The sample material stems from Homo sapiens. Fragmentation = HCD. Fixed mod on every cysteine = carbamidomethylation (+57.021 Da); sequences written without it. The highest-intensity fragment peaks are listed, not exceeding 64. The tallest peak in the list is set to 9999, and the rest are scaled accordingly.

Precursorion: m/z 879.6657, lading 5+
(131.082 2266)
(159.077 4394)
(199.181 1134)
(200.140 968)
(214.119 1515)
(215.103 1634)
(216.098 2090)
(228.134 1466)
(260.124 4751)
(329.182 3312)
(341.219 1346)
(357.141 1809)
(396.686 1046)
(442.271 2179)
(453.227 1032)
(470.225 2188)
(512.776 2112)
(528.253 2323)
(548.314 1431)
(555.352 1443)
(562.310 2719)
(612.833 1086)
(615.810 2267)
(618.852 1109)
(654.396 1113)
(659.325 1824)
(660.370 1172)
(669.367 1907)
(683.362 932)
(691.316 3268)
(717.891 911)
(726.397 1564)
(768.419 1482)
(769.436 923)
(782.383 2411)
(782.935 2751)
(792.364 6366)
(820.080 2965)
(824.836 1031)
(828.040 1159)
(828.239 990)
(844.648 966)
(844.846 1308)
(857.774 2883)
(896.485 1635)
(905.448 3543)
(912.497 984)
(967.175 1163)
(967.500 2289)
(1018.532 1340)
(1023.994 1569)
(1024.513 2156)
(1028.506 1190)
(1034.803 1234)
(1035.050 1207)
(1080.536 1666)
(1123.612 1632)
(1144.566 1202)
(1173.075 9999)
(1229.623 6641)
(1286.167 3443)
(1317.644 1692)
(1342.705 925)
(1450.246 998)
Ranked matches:
* SATPGSDIKAVQQVITNLLIGQIELRSEDSPDILTYSHER [fairly high]
Modifications: none | Mass error: +3.5 ppm | Matched intensity: 65% | Stretches of unproven order: S1-A2, P4-I15, T16-N17, E24-D29, P31-D32, S37-R40
Annotation: 131.082 a2 | 159.077 b2 | 200.140 int(KA) | 216.098 int(TN) | 228.134 int(VQ) | 260.124 b3 | 329.182 int(ITN) | 341.219 int(QVI) | 357.141 int(PGSD) | 396.686 y6^2 | 453.227 y7^2 | 470.225 int(PGSDI) | 528.253 y4 | 615.810 y10^2 | 659.325 y11^2 | 683.362 b14-NH3^2 | 691.316 y5 | 782.383 y20^3 | 792.364 y6 | 820.080 y21^3 | 857.774 y22^3 | 905.448 y7 | 912.497 b18^2 | 1018.532 y8 | 1023.994 y17^2 | 1080.536 y18^2 | 1144.566 y19^2 | 1173.075 y20^2 | 1229.623 y21^2 | 1286.167 y22^2 | 1317.644 y11 | 1342.705 y23^2 | 1450.246 y25^2